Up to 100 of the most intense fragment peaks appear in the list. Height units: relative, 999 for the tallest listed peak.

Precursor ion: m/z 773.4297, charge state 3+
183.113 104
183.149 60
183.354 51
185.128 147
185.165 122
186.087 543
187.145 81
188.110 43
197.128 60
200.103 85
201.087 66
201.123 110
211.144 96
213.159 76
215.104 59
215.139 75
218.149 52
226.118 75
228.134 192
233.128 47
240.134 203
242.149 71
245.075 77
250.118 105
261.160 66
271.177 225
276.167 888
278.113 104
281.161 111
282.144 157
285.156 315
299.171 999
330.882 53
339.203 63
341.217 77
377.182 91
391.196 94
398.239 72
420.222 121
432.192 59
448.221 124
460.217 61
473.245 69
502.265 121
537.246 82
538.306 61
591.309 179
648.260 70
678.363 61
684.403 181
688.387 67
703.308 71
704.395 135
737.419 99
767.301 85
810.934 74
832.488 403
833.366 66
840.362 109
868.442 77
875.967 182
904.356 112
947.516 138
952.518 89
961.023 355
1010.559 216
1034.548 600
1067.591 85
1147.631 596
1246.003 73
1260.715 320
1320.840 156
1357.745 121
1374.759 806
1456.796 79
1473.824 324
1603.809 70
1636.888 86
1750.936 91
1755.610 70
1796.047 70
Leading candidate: NALVGINYVNLLSDKLSLDTR
Estimated confidence: 99%
Modifications: none; Elemental formula: C102H172N28O33; Mass error: +1.3 ppm; Explained intensity: 72%; Backbone bonds with an ion: 16 of 20; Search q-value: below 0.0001; Protein match: Ferric siderophore receptor, putative, TonB receptor family (CT1953, Q8KB41); Neutral mass: 2317.267 Da; Residues the ladder does not order: N1-A2, G5-I6, S17-L18, T20-R21
Assigned peaks: 276.167 [y2]; 391.196 [y3]; 591.309 [y5]; 704.395 [y6]; 832.488 [y7]; 947.516 [y8]; 1034.548 [y9]; 1147.631 [y10]; 1260.715 [y11]; 1374.759 [y12]; 1473.824 [y13]; 737.419 [y13^2+]; 1636.888 [y14]; 1750.936 [y15]; 875.967 [y15^2+]; 961.023 [y17^2+]; 1010.559 [y18^2+]; 186.087 [b2]; 299.171 [b3]; 398.239 [b4]; 1456.796 [y13-NH3]; 952.518 [y17-NH3^2+]; 281.161 [b3-H2O]; 282.144 [b3-NH3]; 271.177 [a3]; 183.113 [internal LS-H2O]; 185.128 [internal AL]; 185.165 [internal LV-CO]; 201.123 [internal LS]; 213.159 [internal LV]; 228.134 [internal IN]; 250.118 [internal NY-CO]; 278.113 [internal NY]; 285.156 [internal GIN]; 341.217 [internal NLL]; 377.182 [internal NYV]; 448.221 [internal GINY]

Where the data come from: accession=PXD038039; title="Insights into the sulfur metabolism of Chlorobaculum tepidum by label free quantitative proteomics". organism=Chlorobaculum tepidum TLS. Recorded for this sample: material: whole cell lysate; time: 40 hours post incubation. Enzyme: trypsin. Spectra were acquired by HCD fragmentation.